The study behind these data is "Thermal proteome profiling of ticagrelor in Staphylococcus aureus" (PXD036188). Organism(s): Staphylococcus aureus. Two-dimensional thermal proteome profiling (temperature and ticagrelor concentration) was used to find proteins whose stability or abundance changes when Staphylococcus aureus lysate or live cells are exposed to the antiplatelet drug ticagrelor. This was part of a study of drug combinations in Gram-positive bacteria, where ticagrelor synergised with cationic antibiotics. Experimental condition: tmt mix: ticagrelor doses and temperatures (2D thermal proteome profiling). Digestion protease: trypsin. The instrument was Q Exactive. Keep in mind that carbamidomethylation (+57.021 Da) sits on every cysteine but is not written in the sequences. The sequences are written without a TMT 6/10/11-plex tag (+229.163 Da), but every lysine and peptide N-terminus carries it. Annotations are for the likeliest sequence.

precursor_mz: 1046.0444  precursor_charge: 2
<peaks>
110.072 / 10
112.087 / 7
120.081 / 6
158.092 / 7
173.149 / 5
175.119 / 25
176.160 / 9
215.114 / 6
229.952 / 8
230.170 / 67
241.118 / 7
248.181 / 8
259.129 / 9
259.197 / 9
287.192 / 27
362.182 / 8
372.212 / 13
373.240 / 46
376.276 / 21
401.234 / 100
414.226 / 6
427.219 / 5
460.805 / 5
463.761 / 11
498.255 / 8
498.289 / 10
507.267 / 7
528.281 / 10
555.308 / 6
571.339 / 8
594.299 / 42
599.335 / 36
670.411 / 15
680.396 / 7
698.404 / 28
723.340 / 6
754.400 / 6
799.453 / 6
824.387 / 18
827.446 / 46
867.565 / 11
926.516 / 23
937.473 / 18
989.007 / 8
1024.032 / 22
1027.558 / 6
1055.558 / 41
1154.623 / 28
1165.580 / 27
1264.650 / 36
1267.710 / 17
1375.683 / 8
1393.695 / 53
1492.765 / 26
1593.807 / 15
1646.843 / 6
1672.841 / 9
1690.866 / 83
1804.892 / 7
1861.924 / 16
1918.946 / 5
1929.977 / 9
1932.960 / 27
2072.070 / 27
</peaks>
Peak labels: {"112.087": "immonium R-NH3", "120.081": "immonium F", "158.092": "y1-NH3", "175.119": "y1", "215.114": "y2-NH3", "230.170": "tag ion", "259.197": "a1", "287.192": "b1", "362.182": "y3-NH3", "373.240": "a2", "401.234": "b2", "427.219": "int PTVE", "498.289": "b3", "507.267": "y5", "571.339": "a4", "594.299": "y6", "599.335": "b4", "670.411": "a5", "680.396": "b5-H2O", "698.404": "b5", "723.340": "y7", "799.453": "a6", "824.387": "y8", "827.446": "b6", "926.516": "b7", "937.473": "y9", "1027.558": "a8", "1055.558": "b8", "1154.623": "b9", "1165.580": "y11", "1264.650": "y12", "1267.710": "b10", "1375.683": "y13-H2O", "1393.695": "y13", "1492.765": "y14", "1593.807": "y15", "1672.841": "y16-H2O", "1690.866": "y16", "1804.892": "y17"}
Best hit: GNPTVEVEVLTESGAFGR - high, 90%
Elemental formula: C88[13C]4H148N23[15N]O31
Theoretical neutral mass: 2090.0847 Da
Cleavages seen: 14 of 17